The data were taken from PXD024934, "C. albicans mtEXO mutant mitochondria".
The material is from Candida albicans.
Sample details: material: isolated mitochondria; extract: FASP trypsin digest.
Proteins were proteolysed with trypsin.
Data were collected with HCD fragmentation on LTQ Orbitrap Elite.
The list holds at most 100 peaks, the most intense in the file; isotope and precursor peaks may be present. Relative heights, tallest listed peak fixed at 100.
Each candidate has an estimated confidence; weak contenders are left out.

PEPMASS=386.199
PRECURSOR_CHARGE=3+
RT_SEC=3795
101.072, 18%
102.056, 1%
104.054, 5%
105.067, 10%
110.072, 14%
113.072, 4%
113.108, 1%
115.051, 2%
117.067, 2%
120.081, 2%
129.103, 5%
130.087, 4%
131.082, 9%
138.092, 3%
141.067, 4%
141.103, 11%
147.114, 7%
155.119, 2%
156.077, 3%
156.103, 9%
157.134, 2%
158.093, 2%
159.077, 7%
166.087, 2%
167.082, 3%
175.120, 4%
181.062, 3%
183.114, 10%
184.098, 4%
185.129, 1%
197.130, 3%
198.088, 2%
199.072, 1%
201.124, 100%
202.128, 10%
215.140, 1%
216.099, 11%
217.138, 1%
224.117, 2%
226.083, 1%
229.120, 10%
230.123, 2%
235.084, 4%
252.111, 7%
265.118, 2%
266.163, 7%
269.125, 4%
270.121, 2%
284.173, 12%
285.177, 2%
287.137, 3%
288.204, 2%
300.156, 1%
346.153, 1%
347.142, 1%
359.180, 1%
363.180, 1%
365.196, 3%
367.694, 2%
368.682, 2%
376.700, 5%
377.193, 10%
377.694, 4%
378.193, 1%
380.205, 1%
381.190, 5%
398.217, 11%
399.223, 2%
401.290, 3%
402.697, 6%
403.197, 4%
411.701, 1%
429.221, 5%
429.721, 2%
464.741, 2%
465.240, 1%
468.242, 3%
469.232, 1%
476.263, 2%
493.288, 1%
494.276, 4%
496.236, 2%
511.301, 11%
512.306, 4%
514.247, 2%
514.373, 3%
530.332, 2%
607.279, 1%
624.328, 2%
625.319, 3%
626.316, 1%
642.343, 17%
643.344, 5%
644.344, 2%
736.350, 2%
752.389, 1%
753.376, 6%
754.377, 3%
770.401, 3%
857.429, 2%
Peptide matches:
* DLASQMLNHK: 99%
Modifications: none; Intensity explained: 72%; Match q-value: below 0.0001; Source protein: Succinate--CoA ligase [ADP-forming] subunit beta, mitochondrial (LSC2, A0A1D8PTB5); Residues: 97-106; Protein's organism: Candida albicans; Residues the ladder does not order: D1-L2
Annotated peaks:
101.072,immonium Q
104.054,immonium M
110.072,immonium H
129.103,y1-H2O
130.087,y1-NH3
131.082,int. AS-CO
141.067,int. AS-H2O
147.114,y1
157.134,int. LA-CO
159.077,int. AS
185.129,int. LA
198.088,int. SQ-H2O
201.124,a2
202.128,a2 iso1
216.099,int. SQ
224.117,int. NH-CO
229.120,b2
230.123,b2 iso1
252.111,int. NH
266.163,y2-H2O
269.125,int. ASQ-H2O
284.173,y2
285.177,y2 iso1
287.137,int. ASQ
300.156,b3
347.142,int. SQM
365.196,int. LNH
377.193,y6-NH3 2+
377.694,y6-NH3 2+ iso1
378.193,y6-NH3 2+ iso2
380.205,y3-H2O
381.190,y3-NH3
398.217,y3
399.223,y3 iso1
429.221,y7 2+
429.721,y7 2+ iso1
464.741,y8 2+
465.240,y8 2+ iso1
493.288,y4-H2O
494.276,y4-NH3
496.236,int. MLNH
511.301,y4
512.306,y4 iso1
625.319,y5-NH3
642.343,y5
643.344,y5 iso1
644.344,y5 iso2
753.376,y6-NH3
754.377,y6-NH3 iso1
770.401,y6
857.429,y7